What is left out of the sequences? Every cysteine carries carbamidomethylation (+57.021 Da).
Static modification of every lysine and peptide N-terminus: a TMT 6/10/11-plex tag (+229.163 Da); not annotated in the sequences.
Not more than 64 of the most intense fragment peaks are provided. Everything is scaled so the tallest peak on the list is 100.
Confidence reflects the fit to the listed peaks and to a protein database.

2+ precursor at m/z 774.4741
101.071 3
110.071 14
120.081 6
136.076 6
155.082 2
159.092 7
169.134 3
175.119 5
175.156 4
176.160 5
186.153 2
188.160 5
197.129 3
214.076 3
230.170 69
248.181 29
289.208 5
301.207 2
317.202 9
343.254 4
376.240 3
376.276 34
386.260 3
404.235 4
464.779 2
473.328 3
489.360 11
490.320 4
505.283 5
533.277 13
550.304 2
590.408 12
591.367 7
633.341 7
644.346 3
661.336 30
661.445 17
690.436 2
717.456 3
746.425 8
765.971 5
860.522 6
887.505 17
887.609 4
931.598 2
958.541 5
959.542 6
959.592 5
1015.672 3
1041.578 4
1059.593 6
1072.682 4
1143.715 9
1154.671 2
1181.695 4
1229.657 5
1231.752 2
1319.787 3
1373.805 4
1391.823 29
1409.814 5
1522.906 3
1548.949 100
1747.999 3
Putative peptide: SSEQILATLK
Probability: 99%
Lower-ranked matches: none in contention
Mods: only the fixed ones | Formula: C63[13C]8H124N14[15N]2O21 | Error: +0.0 ppm | Backbone bonds with an ion: 8 of 9 | Source protein: Pre-mRNA-processing factor 19 (PRPF19, Q9UMS4) | Protein positions: 252-261 | Species: Homo sapiens | Stretches of unproven order: none
Assigned peaks:
101.071 3 imm(Q)
110.071 14 ?
120.081 6 ?
136.076 6 ?
155.082 2 ?
159.092 7 ?
169.134 3 ?
175.119 5 ?
175.156 4 ?
176.160 5 ?
186.153 2 ?
188.160 5 ?
197.129 3 ?
214.076 3 ?
230.170 69 cleaved tag
248.181 29 ?
289.208 5 a1
301.207 2 ?
317.202 9 b1
343.254 4 ?
376.240 3 a2
376.276 34 y1
386.260 3 ?
404.235 4 b2
464.779 2 ?
473.328 3 ?
489.360 11 y2
490.320 4 ?
505.283 5 a3
533.277 13 b3
550.304 2 ?
590.408 12 y3
591.367 7 ?
633.341 7 a4
644.346 3 ?
661.336 30 b4
661.445 17 y4
690.436 2 ?
717.456 3 ?
746.425 8 ?
765.971 5 ?
860.522 6 ?
887.505 17 b6
887.609 4 y6
931.598 2 ?
958.541 5 b7
959.542 6 b7 isotope
959.592 5 ?
1015.672 3 y7
1041.578 4 b8-H2O
1059.593 6 b8
1072.682 4 ?
1143.715 9 ?
1154.671 2 b9-H2O
1181.695 4 ?
1229.657 5 ?
1231.752 2 y9
1319.787 3 ?
1373.805 4 ?
1391.823 29 ?
1409.814 5 ?
1522.906 3 ?
1548.949 100 ?
1747.999 3 ?

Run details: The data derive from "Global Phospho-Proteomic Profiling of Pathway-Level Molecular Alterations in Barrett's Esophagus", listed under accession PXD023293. Sample organism: Homo sapiens. Sample conditions: material: esophageal biopsy; multiplexed: Barrett's esophagus, paired adjacent normal and non-Barrett's control biopsies. The enzyme used for digestion was trypsin. Spectra were acquired on Q Exactive HF-X. Charge deconvolution was applied to those fragments whose charge was readable.